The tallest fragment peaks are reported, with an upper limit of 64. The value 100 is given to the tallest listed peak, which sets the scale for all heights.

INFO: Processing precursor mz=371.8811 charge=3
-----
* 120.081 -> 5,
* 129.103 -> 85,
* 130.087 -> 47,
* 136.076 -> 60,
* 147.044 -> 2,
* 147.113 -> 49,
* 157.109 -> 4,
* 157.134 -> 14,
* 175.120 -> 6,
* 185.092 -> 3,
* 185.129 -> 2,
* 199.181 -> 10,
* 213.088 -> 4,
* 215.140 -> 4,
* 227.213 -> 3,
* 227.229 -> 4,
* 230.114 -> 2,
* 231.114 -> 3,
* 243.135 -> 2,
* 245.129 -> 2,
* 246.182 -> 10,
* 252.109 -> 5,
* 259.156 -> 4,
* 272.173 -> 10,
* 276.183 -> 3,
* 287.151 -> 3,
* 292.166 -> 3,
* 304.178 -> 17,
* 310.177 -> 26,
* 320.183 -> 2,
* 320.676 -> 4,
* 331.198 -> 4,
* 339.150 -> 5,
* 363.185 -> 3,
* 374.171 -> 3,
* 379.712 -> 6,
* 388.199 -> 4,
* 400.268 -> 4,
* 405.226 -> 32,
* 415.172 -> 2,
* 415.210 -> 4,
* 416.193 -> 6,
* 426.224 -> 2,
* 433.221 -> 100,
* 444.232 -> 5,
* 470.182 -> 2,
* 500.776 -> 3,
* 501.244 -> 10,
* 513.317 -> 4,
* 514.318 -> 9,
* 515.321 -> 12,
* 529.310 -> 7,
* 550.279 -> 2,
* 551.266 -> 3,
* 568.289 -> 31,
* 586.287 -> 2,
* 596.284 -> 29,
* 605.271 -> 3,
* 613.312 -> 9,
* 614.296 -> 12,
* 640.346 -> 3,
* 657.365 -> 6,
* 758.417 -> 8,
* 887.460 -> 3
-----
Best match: LIETQEKPR
How sure: 90%
Molecular formula: C48H84N14O16; Explained intensity: 11%; Bond coverage: 8 of 8; Stretches of unproven order: none
Identified fragments:
y1 175.12
y2 272.17
y3 400.27
y4 529.31
y5 657.37
y6 758.42
y6²⁺ 379.71
y7 887.46
y7²⁺ 444.23
y8²⁺ 500.78
y1-H2O 157.11
y5-NH3 640.35
y5-H2O²⁺ 320.18
y5-NH3²⁺ 320.68
a2 199.18

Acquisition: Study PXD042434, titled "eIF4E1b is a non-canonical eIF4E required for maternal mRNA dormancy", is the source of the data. Sample organism: Danio rerio. Proteolysis was carried out with trypsin. The experiment used HCD for fragmentation.